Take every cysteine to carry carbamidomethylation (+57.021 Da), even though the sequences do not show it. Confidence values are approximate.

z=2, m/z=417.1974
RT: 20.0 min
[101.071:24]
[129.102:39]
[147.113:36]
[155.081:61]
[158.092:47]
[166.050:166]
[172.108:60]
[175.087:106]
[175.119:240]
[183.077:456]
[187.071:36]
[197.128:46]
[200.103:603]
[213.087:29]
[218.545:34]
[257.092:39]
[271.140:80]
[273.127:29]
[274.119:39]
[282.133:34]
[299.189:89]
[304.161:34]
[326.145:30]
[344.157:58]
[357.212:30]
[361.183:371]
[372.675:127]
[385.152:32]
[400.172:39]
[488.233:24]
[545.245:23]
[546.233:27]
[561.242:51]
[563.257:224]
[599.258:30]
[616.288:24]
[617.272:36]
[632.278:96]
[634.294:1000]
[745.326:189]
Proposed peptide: AQAW[Oxidation]GER - 90%
Molecular formula: C35H52N12O12; Mass error: -3.0 ppm; Cleavages seen: 5 of 6; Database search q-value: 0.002; Source protein: Apolipoprotein E (APOE, P02649); Species: Homo sapiens; Precursor neutral mass: 832.380 Da; Order taken from the database: A1-Q2
Fragment annotation: 175.119 = y1 +R, 304.161 = y2 +E, 361.183 = y3 +G, 563.257 = y4 +W[Oxidation], 282.133 = y4²⁺, 634.294 = y5 +A, 200.103 = b2 +AQ, 271.140 = b3 +A, 158.092 = y1-NH3, 344.157 = y3-NH3, 545.245 = y4-H2O, 546.233 = y4-NH3, 273.127 = y4-H2O²⁺, 616.288 = y5-H2O, 617.272 = y5-NH3, 745.326 = y6-NH3, 372.675 = y6-H2O²⁺, 183.077 = b2-NH3, 172.108 = a2, 187.071 = internal GE, 274.119 = internal AW[Oxidation], 101.071 = Imm-Q

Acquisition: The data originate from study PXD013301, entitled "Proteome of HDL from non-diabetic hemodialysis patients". Species of origin: Homo sapiens. Experimental condition: material: HDL from plasma; clinical group: hemodialysis, non-diabetic. The peptides result from digestion with trypsin. Data were collected on Q Exactive.